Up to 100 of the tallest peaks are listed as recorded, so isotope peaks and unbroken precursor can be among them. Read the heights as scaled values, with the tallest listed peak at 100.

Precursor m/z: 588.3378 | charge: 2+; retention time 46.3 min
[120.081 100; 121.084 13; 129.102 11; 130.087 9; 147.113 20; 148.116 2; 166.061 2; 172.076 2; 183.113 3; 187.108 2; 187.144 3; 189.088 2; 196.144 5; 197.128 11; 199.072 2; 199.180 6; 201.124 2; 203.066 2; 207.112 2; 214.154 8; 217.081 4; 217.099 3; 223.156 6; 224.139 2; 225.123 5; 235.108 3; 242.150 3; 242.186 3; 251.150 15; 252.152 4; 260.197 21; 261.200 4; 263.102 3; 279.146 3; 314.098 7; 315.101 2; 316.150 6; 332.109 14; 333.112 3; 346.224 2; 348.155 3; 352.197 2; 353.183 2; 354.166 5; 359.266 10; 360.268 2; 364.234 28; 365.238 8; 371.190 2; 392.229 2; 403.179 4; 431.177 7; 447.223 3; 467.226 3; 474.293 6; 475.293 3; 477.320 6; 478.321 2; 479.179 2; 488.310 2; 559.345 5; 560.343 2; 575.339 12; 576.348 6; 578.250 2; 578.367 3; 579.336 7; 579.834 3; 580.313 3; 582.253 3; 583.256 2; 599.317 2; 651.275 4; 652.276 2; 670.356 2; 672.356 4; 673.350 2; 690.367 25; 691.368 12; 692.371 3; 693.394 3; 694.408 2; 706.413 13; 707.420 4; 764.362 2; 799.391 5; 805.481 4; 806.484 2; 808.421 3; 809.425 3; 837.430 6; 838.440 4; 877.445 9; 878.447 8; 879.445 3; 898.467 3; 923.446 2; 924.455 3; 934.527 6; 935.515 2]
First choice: QLEVFAEVLK (secure, 99%)
Molecular formula: C55H90N12O16
Mass error: +1.1 ppm
Explained intensity: 47%
Bond coverage: 8 of 9
Protein's organism: Escherichia coli
Neutral mass: 1174.661 Da
Residues whose order the peaks leave open: Q1-L2
Identified fragments:
120.08  immonium F
121.08  immonium F M+1
129.10  y1-H2O
130.09  y1-NH3
147.11  y1
148.12  y1 M+1
214.15  a2
224.14  b2-H2O
225.12  b2-NH3
242.15  b2
242.19  y2-H2O
260.20  y2
261.20  y2 M+1
348.16  internal FAE
353.18  b3-H2O
354.17  b3-NH3
359.27  y3
360.27  y3 M+1
371.19  b3
447.22  internal EVFA
488.31  y4
559.35  y5
560.34  y5 M+1
579.34  prec-H2O++
579.83  prec-H2O++ M+1
599.32  b5-H2O
670.36  b6-H2O
706.41  y6
707.42  y6 M+1
799.39  b7-H2O
805.48  y7
806.48  y7 M+1
898.47  b8-H2O
934.53  y8

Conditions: The study's record names Escherichia coli and Saccharomyces cerevisiae. The sample: material: recombinant Trx-Pol32 RBM (aa 248-264) fusion protein expressed in E. coli; treatment: in vitro kinase reaction with TAP-tagged Cdc5. Protein cleavage by trypsin. Recorded with HCD fragmentation (instrument: Orbitrap Exploris 480).